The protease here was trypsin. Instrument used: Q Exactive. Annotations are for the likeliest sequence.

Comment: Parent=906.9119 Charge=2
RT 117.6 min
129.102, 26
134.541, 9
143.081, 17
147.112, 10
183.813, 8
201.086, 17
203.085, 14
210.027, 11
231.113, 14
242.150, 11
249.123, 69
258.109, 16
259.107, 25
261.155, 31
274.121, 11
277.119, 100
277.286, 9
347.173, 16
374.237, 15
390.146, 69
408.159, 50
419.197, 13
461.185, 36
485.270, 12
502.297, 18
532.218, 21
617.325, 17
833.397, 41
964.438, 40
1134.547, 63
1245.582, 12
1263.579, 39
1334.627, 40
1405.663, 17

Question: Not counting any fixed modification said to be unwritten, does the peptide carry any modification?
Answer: No, there is none to report.

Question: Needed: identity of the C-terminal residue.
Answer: K, lysine.

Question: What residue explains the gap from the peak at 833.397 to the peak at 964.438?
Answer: Gap 131.041: methionine (M), residue mass 131.040.

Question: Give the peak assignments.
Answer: 147.112 y1, 261.155 y2, 374.237 y3, 502.297 y4, 617.325 y5, 833.397 y7, 964.438 y8, 1134.547 y10, 1263.579 y11, 1334.627 y12, 1405.663 y13, 277.119 b2, 408.159 b3, 129.102 y1-H2O, 485.270 y4-NH3, 1245.582 y11-H2O, 259.107 b2-H2O, 390.146 b3-H2O, 461.185 b4-H2O, 532.218 b5-H2O, 249.123 a2, 143.081 int AA, 201.086 int AE, 203.085 int MA, 242.150 int QL, 258.109 int AEG, 274.121 int MAA

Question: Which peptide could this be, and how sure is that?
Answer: EFMAAEGIMSEDQLNK 99%

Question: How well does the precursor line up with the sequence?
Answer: We calculate m/z 906.9108, so the error is +1.2 ppm.

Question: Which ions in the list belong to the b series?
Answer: b2 and b3.